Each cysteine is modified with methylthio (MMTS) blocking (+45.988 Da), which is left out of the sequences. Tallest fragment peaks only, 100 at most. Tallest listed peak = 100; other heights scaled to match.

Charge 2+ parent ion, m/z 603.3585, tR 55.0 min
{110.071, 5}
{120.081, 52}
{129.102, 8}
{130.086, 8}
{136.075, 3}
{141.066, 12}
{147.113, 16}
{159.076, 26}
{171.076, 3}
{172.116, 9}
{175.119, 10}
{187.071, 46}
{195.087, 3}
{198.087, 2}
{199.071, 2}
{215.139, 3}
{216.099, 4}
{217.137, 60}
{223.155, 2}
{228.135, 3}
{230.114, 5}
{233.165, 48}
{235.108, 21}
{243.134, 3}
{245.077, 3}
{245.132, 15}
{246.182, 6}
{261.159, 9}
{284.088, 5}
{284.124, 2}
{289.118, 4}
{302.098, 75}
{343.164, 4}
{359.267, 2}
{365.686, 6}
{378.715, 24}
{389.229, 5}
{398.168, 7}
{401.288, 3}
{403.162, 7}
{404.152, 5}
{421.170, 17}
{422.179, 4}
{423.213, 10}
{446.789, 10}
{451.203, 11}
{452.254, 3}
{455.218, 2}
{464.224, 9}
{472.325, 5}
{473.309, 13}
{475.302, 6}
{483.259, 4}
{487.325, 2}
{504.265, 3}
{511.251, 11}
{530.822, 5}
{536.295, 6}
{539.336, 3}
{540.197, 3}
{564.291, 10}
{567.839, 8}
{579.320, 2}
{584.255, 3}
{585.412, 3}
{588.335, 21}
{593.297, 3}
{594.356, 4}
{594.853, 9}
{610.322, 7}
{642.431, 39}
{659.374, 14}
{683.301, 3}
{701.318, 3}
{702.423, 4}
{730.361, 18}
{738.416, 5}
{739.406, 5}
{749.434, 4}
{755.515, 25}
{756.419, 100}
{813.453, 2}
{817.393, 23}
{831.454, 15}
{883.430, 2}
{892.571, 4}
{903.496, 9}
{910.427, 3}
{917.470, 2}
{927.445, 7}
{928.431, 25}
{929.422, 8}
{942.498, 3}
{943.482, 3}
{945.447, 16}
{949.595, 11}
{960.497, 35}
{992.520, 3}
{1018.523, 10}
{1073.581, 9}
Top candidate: AGQGHIGLALLR
Confidence in the match: 90%
Mass error: -1.3 ppm; Bond coverage: 10 of 11; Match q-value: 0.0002; Organism: Rattus norvegicus; Neutral mass: 1204.702 Da
Explained peaks:
175.119 y1
401.288 y3
472.325 y4
585.412 y5
642.431 y6
755.515 y7
892.571 y8
446.789 y8^2
949.595 y9
475.302 y9^2
539.336 y10^2
567.839 y11^2
451.203 b5
564.291 b6
530.822 y10-NH3^2
423.213 a5
536.295 a6
594.356 parent-H2O^2
594.853 parent-NH3^2
110.071 imm H

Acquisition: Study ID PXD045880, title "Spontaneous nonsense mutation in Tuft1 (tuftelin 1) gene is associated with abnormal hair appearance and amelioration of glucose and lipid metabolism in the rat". Material from Rattus norvegicus was analysed. Experimental condition: strain: BXH6 recombinant inbred; material: liver; genotype: Tuft1 nonsense mutant. Digestion protease: trypsin. MS instrument: Orbitrap Exploris 480 | fragmentation: HCD.